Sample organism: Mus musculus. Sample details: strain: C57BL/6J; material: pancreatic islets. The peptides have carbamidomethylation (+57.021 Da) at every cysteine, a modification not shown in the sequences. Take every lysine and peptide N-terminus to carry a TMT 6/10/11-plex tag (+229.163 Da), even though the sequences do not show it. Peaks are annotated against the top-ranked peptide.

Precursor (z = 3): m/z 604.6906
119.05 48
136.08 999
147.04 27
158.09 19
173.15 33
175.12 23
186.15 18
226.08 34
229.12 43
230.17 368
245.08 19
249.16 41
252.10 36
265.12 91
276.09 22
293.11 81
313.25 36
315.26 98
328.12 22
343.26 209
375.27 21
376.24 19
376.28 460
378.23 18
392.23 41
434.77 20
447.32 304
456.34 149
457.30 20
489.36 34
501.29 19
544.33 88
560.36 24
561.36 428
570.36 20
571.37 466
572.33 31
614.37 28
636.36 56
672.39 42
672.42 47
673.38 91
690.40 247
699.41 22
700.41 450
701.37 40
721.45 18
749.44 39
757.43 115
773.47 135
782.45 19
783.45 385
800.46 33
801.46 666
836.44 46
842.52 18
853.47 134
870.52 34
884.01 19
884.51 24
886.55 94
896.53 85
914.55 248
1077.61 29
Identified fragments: b5 801.46; b3 571.37; b4 700.41; b5-H2O 783.45; whole tag 230.17; b6 914.55; b1 343.26; b2 456.34; a5 773.47; a1 315.26; a6 886.55; b6-H2O 896.53; a4 672.42; y1 175.12; y1-NH3 158.09
Assignment: ILN[+0.9840]ETIQQLTPRR, almost certain
PTMs: deamidation on N3; Elemental formula: C76[13C]4H139N22[15N]O24; Theoretical neutral mass: 1811.0468 Da; Error: +1.8 ppm; Cleavages seen: 7 of 12; Observed mass: 1811.050 Da